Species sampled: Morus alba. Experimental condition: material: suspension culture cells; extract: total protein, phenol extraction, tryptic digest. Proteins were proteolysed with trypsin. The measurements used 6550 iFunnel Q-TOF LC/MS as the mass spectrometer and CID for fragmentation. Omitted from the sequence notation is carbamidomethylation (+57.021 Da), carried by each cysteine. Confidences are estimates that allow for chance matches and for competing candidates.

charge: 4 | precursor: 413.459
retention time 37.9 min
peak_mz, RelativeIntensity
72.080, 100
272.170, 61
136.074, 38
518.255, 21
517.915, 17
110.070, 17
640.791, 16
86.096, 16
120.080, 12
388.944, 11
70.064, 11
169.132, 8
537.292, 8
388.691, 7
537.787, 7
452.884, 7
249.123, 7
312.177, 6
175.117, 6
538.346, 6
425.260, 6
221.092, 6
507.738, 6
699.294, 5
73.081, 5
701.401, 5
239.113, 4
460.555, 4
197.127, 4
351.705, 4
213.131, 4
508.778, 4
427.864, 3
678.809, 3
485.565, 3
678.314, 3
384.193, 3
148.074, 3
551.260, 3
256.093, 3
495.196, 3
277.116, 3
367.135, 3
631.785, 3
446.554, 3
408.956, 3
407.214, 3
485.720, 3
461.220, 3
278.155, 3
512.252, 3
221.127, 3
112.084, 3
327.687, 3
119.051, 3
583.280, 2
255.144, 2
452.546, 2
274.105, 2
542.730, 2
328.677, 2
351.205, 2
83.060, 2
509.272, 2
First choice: VPVHTFGFGANHDPR
Confidence: 0.90
Molecular formula: C75H107N23O20
Monoisotopic mass: 1649.8063 Da
Share of listed intensity explained: 59%
Bond coverage: 6 of 14
Protein match: VWFA domain-containing protein (L484_023908, W9R5A0)
Measured neutral mass: 1649.807 Da
Residues the ladder does not order: H4-F6, G7-D13
Fragment assignments:
70.064,Imm-P
72.080,Imm-V
110.070,Imm-H
120.080,Imm-F
169.132,a2
175.117,y1
197.127,b2
221.127,int. TF-CO
239.113,int. HT
249.123,int. TF
255.144,y2-NH3
272.170,y2
367.135,int. NHD
388.691,y14(4+)
388.944,y14(4+) 13C
408.956,prec-H2O(4+)
452.546,y12(3+)
460.555,b13(3+)
485.565,y13(3+)
485.720,y9(2+)
517.915,y14(3+)
518.255,y14(3+) 13C
678.314,y12(2+)